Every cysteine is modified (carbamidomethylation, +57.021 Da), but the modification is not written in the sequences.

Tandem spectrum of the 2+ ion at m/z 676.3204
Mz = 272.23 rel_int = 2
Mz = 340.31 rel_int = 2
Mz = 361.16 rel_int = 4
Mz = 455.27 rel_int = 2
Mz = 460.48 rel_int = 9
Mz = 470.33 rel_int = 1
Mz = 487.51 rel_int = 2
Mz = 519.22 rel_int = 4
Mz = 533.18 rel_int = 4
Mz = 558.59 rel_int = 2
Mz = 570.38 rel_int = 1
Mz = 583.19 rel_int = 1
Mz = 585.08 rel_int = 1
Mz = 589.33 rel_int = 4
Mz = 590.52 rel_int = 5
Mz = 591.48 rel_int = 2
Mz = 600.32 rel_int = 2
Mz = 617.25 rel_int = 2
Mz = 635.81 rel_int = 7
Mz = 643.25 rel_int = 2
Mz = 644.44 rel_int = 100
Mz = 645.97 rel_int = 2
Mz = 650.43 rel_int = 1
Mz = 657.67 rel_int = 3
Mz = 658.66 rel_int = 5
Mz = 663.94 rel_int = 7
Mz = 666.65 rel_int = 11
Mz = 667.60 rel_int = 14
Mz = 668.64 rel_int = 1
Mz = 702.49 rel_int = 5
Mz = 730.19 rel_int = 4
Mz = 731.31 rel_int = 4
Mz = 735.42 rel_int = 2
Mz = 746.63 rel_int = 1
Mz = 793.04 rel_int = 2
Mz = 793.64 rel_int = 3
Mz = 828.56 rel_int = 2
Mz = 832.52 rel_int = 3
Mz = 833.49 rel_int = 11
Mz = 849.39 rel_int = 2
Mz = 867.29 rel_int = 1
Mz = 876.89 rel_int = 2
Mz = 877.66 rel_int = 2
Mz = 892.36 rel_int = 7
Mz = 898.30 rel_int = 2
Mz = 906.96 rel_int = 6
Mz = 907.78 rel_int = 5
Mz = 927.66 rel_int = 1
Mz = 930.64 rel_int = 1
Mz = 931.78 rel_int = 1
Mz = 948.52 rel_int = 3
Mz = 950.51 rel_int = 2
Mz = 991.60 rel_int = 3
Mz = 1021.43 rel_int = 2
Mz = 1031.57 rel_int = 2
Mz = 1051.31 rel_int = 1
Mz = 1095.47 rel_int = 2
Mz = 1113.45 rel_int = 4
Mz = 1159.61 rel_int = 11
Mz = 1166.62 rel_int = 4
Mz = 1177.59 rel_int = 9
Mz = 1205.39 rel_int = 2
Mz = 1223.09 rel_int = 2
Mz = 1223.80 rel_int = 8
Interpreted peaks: 361.16 = y3; 460.48 = y4; 589.33 = y5; 702.49 = y6; 833.49 = y7; 948.52 = y8; 1095.47 = y9; 1166.62 = y10; 1223.80 = y11; 519.22 = b5; 892.36 = b8; 991.60 = b9; 1177.59 = b11; 1159.61 = b11-H2O; 735.42 = a7; 667.60 = precursor-H2O^2+
Call: KGAM[+15.9949]DMLEVADR
Match confidence: 0.95
Modified residues: oxidation on M4 | Elemental formula: C54H94N16O20S2 | Theoretical neutral mass: 1350.6272 Da | Precursor mass error: -0.7 ppm | Share of listed intensity explained: 30% | Backbone bonds with an ion: 10 of 11 | Organism: Anaerotignum neopropionicum | Residues whose order the peaks leave open: A10-D11

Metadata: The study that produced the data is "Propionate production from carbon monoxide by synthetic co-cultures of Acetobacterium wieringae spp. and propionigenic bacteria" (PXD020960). Species in the dataset: Acetobacterium wieringae and Anaerotignum neopropionicum DSM 3847. Conditions of this sample: strain: Acetobacterium wieringae strain JM + Anaerotignum neopropionicum DSM 3847; material: cell pellet; treatment: carbon monoxide with 20 mM acetate; medium: basal medium with 1 mM formate, 0.1 g/L yeast extract, 20 mM acetate, CO/N2/CO2 (50:30:20) headspace; time: day 15; extract: SDS lysate, in-gel trypsin digest; fraction: gel slice 1. Protease used: trypsin. These are CID spectra acquired on LTQ Orbitrap. Fragments were measured at unit resolution, so match them within 0.5 m/z.